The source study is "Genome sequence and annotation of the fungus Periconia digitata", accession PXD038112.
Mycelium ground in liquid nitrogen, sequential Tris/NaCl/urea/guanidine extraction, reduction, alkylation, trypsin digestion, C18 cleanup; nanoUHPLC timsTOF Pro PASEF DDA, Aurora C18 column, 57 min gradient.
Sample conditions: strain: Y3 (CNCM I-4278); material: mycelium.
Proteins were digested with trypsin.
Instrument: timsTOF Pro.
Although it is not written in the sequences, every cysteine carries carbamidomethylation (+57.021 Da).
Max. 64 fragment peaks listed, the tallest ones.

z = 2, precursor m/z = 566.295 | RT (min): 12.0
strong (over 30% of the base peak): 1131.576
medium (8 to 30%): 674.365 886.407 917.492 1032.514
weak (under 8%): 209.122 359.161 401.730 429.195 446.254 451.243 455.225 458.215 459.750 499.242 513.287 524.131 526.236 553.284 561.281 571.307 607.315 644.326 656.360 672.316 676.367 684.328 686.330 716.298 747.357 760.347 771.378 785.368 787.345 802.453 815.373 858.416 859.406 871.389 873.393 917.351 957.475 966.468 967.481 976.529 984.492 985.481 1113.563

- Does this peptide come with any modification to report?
  None to report.

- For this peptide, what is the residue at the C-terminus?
  The residue is lysine (K).

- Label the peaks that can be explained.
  [(446.254, "y4"), (561.281, "y5"), (674.365, "y6"), (802.453, "y7"), (401.730, "y7++"), (917.492, "y8"), (1032.514, "y9"), (458.215, "b4"), (571.307, "b5"), (686.330, "b6"), (815.373, "b7"), (886.407, "b8"), (985.481, "b9"), (656.360, "y6-H2O"), (553.284, "b5-H2O"), (967.481, "b9-H2O"), (858.416, "a8"), (957.475, "a9"), (1131.576, "precursor"), (429.195, "internal LDEA")]

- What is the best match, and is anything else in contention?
  VDDKLDEAVK [0.99]

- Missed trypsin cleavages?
  1 left uncut: after K4.